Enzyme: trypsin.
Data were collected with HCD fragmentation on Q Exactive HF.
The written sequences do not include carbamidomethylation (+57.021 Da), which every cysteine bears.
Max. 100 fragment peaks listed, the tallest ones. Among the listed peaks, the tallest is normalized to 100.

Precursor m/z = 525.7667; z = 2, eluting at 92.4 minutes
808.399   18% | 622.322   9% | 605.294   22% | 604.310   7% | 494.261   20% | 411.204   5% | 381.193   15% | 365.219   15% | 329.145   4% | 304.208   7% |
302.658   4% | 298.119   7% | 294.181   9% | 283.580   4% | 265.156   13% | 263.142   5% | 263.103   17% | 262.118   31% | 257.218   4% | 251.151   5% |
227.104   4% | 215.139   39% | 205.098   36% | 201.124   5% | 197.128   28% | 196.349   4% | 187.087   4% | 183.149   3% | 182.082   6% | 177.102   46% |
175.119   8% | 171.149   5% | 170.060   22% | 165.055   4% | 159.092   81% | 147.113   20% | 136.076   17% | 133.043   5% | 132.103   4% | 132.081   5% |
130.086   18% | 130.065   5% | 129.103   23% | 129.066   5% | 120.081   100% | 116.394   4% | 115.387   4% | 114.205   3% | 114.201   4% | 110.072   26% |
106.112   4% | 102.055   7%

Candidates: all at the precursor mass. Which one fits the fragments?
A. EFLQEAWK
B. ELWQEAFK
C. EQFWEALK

Choice B (ELWQEAFK). Ion types: b and y; matched: 1 for A, 6 for B and 1 for C.

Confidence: 99%
Fragment assignments:
ion	m/z
a1	102.06
imm. F	120.08
y1-H2O	129.10
y1-NH3	130.09
y1	147.11
imm. W	159.09
a2	215.14
y2	294.18
y5-H2O²⁺	302.66
QEA internal	329.15
y3	365.22
b3-H2O	411.20
y4	494.26
y5-H2O	604.31
y5-NH3	605.29
y5	622.32
y6	808.40